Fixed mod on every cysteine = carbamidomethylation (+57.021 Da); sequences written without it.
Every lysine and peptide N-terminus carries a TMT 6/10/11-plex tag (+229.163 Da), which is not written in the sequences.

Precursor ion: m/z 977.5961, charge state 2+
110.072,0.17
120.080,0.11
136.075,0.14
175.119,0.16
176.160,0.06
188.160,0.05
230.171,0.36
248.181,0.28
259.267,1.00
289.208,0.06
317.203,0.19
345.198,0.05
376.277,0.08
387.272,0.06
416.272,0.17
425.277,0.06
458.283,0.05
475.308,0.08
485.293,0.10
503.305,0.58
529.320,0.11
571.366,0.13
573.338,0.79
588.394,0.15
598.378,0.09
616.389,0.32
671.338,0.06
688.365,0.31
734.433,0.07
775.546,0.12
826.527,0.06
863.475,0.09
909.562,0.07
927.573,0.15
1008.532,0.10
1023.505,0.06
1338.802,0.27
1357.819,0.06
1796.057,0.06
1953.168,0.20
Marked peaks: 175.119: y1 +R, 387.272: y3 +IV, 573.338: y5 +GE, 688.365: y6 +D, 1338.802: y12, 317.203: b1 +S, 416.272: b2 +V, 503.305: b3 +S, 616.389: b4 +L, 826.527: b6 +PI, 927.573: b7 +T, 671.338: y6-NH3, 485.293: b3-H2O, 598.378: b4-H2O, 909.562: b7-H2O, 289.208: a1, 475.308: a3, 588.394: a4, 425.277: internal LPIT, 230.171: tag ion
Best match: SVSLPITLIIDGEIVR
P(correct): 0.50
Next best: SVSLPITLIIDGELVR (prob. 0.50)
Mass alone cannot separate the I and L versions.

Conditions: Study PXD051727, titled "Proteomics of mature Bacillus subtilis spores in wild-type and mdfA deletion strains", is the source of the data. Organism of origin: Bacillus subtilis PY79. Sample conditions: strain: PY79; material: mature spores; extract: high pH reversed-phase peptide fraction; fraction: 6. Proteins were digested with trypsin. The data come from Orbitrap Fusion.